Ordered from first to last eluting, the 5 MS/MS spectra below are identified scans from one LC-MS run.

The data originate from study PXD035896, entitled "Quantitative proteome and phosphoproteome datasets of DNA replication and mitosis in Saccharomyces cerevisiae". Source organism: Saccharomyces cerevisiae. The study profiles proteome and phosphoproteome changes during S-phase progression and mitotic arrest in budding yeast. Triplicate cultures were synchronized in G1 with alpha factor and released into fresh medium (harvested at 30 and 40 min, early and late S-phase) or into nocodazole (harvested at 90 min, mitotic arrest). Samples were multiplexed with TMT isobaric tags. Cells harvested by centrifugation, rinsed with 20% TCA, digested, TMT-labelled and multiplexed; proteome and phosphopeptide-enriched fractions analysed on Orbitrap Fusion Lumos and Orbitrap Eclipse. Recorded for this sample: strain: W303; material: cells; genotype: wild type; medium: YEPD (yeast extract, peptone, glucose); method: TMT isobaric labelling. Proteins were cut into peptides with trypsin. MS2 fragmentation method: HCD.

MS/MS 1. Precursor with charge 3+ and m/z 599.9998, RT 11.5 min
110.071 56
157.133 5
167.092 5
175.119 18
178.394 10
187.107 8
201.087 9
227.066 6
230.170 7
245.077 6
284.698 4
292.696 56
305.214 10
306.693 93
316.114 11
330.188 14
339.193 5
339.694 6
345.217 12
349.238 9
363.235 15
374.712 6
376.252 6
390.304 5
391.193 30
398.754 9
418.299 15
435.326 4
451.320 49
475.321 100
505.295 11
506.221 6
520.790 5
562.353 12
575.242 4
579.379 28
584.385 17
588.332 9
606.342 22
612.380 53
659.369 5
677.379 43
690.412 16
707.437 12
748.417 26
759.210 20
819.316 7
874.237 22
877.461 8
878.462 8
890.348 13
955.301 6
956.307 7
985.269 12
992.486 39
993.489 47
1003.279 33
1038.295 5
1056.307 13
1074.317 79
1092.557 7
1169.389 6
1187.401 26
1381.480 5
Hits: {"(tmtpro)-AETAAQ(deam)DVQQK(tmtpro)": 0.99}
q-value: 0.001
Source protein: Protein ZEO1 (ZEO1, Q08245)
Organism: Saccharomyces cerevisiae
Neutral mass: 1796.978 Da
Peak labels: 305.214: cleaved tag; 316.114: internal-AQ(deam)D; 376.252: b1; 451.320: y1; 505.295: b2; 562.353: y2-17; 579.379: y2; 588.332: b3-18; 606.342: b3; 659.369: b4-18; 677.379: b4; 690.412: y3-17; 707.437: y3; 748.417: b5; 877.461: b6; 878.462: b6 isotope; 992.486: b7; 993.489: b7 isotope

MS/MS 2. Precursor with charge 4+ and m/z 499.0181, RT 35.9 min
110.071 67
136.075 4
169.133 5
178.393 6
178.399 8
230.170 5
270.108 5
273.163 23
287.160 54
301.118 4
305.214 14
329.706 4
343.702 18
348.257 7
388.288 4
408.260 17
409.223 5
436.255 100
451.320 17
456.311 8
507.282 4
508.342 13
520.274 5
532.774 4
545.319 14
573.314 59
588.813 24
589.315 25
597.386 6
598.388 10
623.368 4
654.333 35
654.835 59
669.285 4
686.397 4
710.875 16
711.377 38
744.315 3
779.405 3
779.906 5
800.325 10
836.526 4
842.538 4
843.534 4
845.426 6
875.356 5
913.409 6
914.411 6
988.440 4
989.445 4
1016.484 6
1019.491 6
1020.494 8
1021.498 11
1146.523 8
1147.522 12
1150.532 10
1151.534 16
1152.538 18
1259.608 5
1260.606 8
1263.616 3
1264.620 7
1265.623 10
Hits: {"(tmtpro)-MHLMYTLGPDGK(tmtpro) and a sodium ion in place of a proton (+21.982 Da), position not fixed by the fragments": 0.90}
Source protein: H/ACA ribonucleoprotein complex subunit NOP10 (NOP10, Q6Q547)
Organism: Saccharomyces cerevisiae
Neutral mass: 1992.043 Da
Peak labels: 110.071: imm. H; 136.075: imm. Y; 287.160: b2^2+; 305.214: cleaved tag; 343.702: b3^2+; 408.260: a1; 409.223: b4^2+; 436.255: b1; 451.320: y1; 507.282: y7^2+; 508.342: y2; 545.319: a2; 573.314: b2; 588.813: y8^2+; 589.315: y8^2+ isotope; 654.333: y9^2+; 686.397: b3; 710.875: y10^2+; 779.405: y11^2+; 779.906: y11^2+ isotope

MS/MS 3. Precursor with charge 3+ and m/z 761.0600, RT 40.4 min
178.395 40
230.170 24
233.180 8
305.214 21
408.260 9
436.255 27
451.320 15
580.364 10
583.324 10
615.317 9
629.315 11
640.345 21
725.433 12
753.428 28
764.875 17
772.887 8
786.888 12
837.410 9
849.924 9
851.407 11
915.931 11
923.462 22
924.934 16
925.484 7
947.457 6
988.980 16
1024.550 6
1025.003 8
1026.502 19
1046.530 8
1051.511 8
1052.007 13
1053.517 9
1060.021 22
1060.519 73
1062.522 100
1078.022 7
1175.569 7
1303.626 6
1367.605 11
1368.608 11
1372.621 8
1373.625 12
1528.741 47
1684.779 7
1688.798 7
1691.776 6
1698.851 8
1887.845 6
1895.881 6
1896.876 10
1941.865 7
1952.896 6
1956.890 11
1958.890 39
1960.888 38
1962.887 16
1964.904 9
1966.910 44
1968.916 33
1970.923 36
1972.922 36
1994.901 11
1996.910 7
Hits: {"(tmtpro)-MFGLPQQEVSEEEK(tmtpro) and a sodium ion in place of a proton (+21.982 Da), position not fixed by the fragments": 0.90}
Source protein: Mitochondrial import receptor subunit TOM5 (TOM5, P80967)
Organism: Saccharomyces cerevisiae
Neutral mass: 2280.158 Da
Peak labels: 305.214: cleaved tag; 408.260: a1; 436.255: b1; 451.320: y1; 580.364: y2; 583.324: b2; 640.345: b3; 725.433: a4; 753.428: b4; 764.875: y10^2+; 849.924: y12^2+; 923.462: y13^2+; 925.484: y5; 1024.550: y6; 1175.569: y7; 1303.626: y8; 1528.741: y10; 1684.779: b12-17; 1698.851: y12

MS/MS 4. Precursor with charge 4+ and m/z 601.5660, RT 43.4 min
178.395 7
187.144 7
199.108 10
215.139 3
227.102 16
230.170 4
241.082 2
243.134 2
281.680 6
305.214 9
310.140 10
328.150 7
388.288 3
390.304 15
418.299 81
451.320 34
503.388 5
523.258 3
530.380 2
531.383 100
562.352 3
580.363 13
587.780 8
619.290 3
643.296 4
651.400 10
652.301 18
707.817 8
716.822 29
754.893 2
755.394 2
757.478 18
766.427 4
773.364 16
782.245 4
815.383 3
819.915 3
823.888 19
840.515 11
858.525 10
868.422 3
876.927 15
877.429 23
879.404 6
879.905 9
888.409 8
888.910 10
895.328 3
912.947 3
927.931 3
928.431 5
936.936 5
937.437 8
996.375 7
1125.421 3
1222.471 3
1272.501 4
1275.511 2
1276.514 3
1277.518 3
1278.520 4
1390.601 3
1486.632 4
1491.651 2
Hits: {"(tmtpro)-IIPETLEEEQEDAEK(tmtpro), carrying a sodium ion in place of a proton (+21.982 Da) at an undetermined site": 0.90}
Source protein: Uncharacterized protein YLR257W (YLR257W, Q06146)
Organism: Saccharomyces cerevisiae
Neutral mass: 2402.235 Da
Peak labels: 187.144: internal-TL-28; 199.108: internal-PE-28; 215.139: internal-TL; 227.102: internal-PE; 243.134: internal-LE; 281.680: y2-18^2+; 305.214: cleaved tag; 310.140: internal-PET-18; 328.150: internal-PET; 390.304: a1; 418.299: b1; 451.320: y1; 503.388: a2; 523.258: y6^2+; 531.383: b2; 562.352: y2-18; 580.363: y2; 587.780: y7^2+; 643.296: y8-18^2+; 651.400: y3; 652.301: y8^2+; 707.817: y9-18^2+; 716.822: y9^2+; 757.478: b4; 766.427: y4; 773.364: y10^2+; 823.888: y11^2+; 840.515: b5-18; 858.525: b5; 879.404: y12-18^2+; 879.905: y12-17^2+; 888.409: y12^2+; 888.910: y12^2+ isotope; 927.931: y13-18^2+; 928.431: y13-17^2+; 936.936: y13^2+; 937.437: y13^2+ isotope

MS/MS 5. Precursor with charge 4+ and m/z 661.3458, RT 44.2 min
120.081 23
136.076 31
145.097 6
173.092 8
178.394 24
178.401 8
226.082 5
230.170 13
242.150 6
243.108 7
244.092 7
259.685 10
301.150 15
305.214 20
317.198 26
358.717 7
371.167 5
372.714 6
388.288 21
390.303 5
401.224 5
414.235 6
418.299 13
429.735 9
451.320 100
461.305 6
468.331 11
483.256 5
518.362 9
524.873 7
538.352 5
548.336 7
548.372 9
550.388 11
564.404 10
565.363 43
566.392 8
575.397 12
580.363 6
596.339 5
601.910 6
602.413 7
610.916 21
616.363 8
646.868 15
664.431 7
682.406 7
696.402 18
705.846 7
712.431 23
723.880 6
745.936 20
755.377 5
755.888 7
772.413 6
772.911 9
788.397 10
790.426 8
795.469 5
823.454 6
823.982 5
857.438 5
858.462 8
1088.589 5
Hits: {"TAQLSLQDYLNQQANNQFNK(tmtpro)": 0.90}
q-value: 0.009
Source protein: Suppressor protein STM1 (STM1, P39015)
Organism: Saccharomyces cerevisiae
Neutral mass: 2641.354 Da
Peak labels: 120.081: imm. F; 136.076: imm. Y; 145.097: a2; 173.092: b2; 301.150: b3; 305.214: cleaved tag; 371.167: internal-NQQ; 414.235: b4; 451.320: y1; 483.256: b5-18; 548.336: y2-17; 565.363: y2; 596.339: b6-18; 712.431: y3; 857.438: b8